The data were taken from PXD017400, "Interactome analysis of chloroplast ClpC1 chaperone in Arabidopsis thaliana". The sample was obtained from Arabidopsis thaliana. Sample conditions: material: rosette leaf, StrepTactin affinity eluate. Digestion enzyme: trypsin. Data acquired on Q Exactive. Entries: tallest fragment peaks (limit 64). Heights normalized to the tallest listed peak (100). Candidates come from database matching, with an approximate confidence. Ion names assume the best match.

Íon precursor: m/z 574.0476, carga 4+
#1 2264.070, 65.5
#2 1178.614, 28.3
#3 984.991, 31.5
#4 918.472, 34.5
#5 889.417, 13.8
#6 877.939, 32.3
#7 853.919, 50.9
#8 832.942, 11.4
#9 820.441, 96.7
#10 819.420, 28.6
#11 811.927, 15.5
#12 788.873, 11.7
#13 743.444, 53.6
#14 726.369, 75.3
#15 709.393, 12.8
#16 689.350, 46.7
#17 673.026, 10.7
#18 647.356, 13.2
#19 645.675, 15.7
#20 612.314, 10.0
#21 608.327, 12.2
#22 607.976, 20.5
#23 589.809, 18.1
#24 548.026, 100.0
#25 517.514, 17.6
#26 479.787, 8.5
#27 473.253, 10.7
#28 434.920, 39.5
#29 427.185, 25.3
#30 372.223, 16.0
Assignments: 647.36 (y(6)); 819.42 (y(8) +AT); 1178.61 (y(11) +PYV); 589.81 (y(11)^2+); 820.44 (y(15)^2+); 877.94 (y(16)^2+ +D); 984.99 (y(18)^2+ +DV); 689.35 (y(19)^3+ +P); 811.93 (y(15)-NH3^2+); 918.47 (y(17)-H2O^2+)
Proposed sequence: INPDVDPQVHPYVATGNKNSK, 0.90
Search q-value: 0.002 | Stretches of unproven order: I1-N2, D4-V5, P7-H10, P11-V13, A14-T15, G16-K21